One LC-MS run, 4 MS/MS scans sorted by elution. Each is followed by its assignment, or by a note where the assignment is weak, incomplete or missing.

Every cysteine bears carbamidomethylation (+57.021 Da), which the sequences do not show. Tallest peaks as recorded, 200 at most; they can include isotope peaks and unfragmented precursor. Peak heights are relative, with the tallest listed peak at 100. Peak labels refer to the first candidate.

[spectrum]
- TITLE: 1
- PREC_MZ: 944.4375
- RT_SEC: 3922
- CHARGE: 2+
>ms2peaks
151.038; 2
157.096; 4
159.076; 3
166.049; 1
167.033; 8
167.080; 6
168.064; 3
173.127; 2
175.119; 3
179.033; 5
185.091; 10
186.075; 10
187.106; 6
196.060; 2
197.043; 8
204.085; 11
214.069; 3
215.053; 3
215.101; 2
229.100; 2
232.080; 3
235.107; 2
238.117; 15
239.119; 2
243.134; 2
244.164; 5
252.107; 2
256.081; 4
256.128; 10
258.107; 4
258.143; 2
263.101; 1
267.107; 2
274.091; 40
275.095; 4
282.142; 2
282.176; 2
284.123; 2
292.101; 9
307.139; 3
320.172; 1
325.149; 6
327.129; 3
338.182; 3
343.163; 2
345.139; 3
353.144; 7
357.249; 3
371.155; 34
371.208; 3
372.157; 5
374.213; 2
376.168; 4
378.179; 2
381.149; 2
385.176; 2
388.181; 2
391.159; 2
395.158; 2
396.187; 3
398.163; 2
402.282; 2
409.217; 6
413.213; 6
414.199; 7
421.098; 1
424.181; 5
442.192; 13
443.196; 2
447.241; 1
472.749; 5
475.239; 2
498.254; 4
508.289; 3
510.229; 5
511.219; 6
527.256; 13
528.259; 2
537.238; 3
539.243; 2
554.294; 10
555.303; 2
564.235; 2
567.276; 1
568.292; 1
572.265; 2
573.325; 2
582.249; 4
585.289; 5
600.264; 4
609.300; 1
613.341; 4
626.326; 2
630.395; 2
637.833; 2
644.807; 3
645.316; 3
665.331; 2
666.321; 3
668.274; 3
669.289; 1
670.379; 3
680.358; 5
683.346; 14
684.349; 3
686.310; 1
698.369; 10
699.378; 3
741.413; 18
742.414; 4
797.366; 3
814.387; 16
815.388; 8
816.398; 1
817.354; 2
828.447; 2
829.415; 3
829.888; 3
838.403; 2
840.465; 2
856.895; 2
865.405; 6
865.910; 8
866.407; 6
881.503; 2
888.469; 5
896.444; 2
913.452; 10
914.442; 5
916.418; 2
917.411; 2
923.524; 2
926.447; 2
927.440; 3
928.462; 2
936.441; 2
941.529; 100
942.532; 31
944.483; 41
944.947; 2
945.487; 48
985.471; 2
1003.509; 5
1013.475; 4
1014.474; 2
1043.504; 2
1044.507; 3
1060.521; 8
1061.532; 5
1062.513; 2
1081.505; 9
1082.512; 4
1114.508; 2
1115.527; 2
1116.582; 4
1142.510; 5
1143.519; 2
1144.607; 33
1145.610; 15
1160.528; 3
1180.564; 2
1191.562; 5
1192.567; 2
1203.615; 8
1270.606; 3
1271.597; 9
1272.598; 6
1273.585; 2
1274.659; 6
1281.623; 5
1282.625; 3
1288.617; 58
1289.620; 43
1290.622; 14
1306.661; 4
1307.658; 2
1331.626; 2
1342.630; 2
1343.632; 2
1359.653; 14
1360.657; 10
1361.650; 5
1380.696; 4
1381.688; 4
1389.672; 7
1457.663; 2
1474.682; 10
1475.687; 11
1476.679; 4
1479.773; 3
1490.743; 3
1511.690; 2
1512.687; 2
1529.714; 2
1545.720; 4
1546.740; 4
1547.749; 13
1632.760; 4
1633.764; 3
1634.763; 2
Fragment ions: none
Assignment: unknown

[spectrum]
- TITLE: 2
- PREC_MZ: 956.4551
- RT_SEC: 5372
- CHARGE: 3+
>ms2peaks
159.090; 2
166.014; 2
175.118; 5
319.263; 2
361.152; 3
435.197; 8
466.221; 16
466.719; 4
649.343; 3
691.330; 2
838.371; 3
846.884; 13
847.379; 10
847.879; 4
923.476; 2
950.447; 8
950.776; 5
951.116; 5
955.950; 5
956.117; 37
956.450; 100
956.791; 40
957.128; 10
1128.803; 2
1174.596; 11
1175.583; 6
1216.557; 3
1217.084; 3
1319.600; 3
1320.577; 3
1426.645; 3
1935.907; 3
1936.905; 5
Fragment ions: none
Assignment: no peptide assigned

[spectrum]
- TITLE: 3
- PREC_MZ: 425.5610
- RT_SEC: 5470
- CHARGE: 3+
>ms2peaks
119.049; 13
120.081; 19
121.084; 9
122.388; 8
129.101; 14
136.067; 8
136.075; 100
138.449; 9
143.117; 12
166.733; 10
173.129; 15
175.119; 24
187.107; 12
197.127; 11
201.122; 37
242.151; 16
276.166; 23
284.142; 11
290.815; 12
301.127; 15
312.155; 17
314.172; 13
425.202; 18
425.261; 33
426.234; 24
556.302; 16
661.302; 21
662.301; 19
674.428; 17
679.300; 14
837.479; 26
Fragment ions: none
Assignment: no peptide assigned

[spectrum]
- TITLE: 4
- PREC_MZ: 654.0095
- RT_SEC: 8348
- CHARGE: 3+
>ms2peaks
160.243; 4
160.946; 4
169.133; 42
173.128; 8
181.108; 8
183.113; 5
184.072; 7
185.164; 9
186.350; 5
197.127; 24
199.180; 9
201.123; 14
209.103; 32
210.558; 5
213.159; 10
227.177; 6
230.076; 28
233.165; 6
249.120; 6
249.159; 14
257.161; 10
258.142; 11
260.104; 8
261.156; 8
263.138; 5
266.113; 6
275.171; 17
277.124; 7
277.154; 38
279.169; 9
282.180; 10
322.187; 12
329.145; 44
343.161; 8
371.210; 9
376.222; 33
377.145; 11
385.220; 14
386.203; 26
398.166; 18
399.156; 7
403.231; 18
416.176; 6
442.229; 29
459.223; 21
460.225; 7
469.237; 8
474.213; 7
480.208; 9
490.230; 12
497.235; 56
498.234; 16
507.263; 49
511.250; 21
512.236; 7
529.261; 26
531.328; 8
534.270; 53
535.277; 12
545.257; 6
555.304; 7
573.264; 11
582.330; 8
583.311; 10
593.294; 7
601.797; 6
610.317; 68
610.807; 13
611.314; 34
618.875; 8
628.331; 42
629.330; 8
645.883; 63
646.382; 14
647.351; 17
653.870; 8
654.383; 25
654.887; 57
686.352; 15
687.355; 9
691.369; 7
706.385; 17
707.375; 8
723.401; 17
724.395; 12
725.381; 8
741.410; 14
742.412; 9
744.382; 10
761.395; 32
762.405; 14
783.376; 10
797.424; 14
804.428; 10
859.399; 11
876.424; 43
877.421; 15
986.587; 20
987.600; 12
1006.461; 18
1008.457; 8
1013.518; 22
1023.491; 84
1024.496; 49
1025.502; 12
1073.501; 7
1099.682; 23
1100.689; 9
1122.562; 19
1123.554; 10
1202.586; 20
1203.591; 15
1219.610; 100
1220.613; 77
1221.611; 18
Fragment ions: none
Assignment: not identified
Several fragments fit a peptide of similar m/z: ISVNNVLPVFDNLMQQK [z=3] - b2+ 201.123, y2+ 275.171, y3+ 403.231, y4+ 534.270, y5+ 647.351, y6+ 761.395, y7+ 876.424, y8+ 1023.491, y9+ 1122.562, y10+ 1219.610

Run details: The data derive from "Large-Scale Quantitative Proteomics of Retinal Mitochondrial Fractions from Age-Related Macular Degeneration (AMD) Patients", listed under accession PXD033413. Species sampled: Homo sapiens. Sample conditions: material: retinal pigment epithelium, organelle-enriched fraction; clinical group: no AMD (Minnesota Grading System stage 1). Protease used: trypsin. Note that the instrument was Orbitrap Fusion Lumos.